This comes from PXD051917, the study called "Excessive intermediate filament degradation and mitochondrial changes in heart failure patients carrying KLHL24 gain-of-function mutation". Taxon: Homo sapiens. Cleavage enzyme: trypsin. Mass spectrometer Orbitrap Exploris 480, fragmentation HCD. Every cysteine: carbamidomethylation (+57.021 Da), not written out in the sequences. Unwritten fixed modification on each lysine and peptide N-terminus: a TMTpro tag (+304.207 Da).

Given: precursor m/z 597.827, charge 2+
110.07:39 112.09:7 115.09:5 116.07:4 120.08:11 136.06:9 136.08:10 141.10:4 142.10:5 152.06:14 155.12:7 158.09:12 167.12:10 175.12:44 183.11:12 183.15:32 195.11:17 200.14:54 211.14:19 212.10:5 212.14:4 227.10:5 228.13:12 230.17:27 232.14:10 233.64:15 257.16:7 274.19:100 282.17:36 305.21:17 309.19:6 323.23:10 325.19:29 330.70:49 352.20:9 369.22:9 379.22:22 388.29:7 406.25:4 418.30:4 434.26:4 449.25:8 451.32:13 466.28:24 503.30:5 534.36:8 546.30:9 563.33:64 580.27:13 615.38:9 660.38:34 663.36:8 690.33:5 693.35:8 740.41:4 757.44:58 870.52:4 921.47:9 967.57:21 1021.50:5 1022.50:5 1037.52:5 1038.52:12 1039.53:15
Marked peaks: 175.12 [y1], 274.19 [y2], 615.38 [y5], 580.27 [b2], 693.35 [b3], 921.47 [b5], 158.09 [y1-NH3], 257.16 [y2-NH3], 112.09 [immonium R-NH3], 305.21 [cleaved tag]
Best candidate: CDLIDVR, probability 90%
Mods: only the fixed ones | Formula: C44[13C]7H88N12[15N]2O16S | Calculated mass: 1193.6399 Da | Bonds covered: 4 of 6 | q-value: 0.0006 | Protein: Ras-related protein Rab-22A (RAB22A, Q9UL26) | Position in protein: 120-126 | Neutral mass: 1193.639 Da | Residues the ladder does not order: C1-D2, I4-D5